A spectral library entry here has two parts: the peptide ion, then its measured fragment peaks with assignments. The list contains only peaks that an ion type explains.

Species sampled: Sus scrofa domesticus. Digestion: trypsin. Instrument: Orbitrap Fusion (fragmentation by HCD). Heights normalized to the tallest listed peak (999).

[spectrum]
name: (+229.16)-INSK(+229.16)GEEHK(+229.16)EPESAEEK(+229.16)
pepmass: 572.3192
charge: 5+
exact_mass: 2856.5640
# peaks
102.055; I=106 (immonium E)
110.071; I=399 (immonium H)
230.170; I=999 (tag ion)
244.157; I=72 (y2-H2O^2)
296.124; I=62 (internal PES-H2O)
314.134; I=66 (internal PES)
343.255; I=63 (b1)
376.276; I=592 (y1)
451.297; I=79 (b4^2)
451.923; I=251 (b8^3)
479.808; I=97 (b5^2)
487.308; I=158 (y2-H2O)
505.319; I=488 (y2)
544.330; I=446 (b3)
599.843; I=70 (b7-H2O^2)
608.850; I=699 (b7^2)
614.023; I=389 (b10^3)
616.351; I=137 (y3-H2O)
634.361; I=342 (y3)
689.389; I=113 (b12^3)
705.403; I=81 (y4)
792.432; I=209 (y5)
1018.525; I=56 (y7)
How sure: almost certain, 99%

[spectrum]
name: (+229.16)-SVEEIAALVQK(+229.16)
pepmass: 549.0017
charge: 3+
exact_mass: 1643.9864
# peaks
102.055; I=57 (immonium E)
157.134; I=78 (internal IA-CO)
185.128; I=46 (internal IA)
230.170; I=999 (tag ion)
244.157; I=56 (y2-NH3^2)
376.275; I=663 (y1)
416.271; I=93 (b2)
486.324; I=66 (y7^2)
487.308; I=167 (y2-NH3)
504.334; I=631 (y2)
545.312; I=154 (b3)
603.402; I=341 (y3)
646.360; I=78 (a4)
674.354; I=901 (b4)
716.489; I=49 (y4)
759.441; I=62 (a5)
787.437; I=449 (b5)
787.519; I=45 (y5)
858.474; I=394 (b6)
929.511; I=389 (b7)
How sure: almost certain, 99%

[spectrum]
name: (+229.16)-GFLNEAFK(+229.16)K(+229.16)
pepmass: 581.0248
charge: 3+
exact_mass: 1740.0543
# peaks
102.055; I=48 (immonium E)
120.081; I=344 (immonium F)
230.170; I=999 (tag ion)
287.192; I=88 (b1)
376.276; I=552 (y1)
406.265; I=53 (a2)
434.260; I=102 (b2)
476.324; I=87 (y4^2)
547.342; I=103 (b3)
597.865; I=46 (y6^2)
661.388; I=78 (b4)
790.430; I=113 (b5)
861.463; I=60 (b6)
How sure: almost certain, 99%

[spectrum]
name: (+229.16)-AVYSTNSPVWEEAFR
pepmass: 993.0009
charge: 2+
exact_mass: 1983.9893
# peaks
120.081; I=68 (immonium F)
159.091; I=63 (immonium W)
175.119; I=169 (y1)
230.170; I=999 (tag ion)
273.212; I=124 (a1)
301.207; I=311 (b1)
372.281; I=77 (a2)
400.276; I=210 (b2)
522.267; I=63 (y4)
563.338; I=78 (b3)
650.370; I=62 (b4)
952.501; I=77 (b7)
1120.544; I=53 (y9)
How sure: almost certain, 99%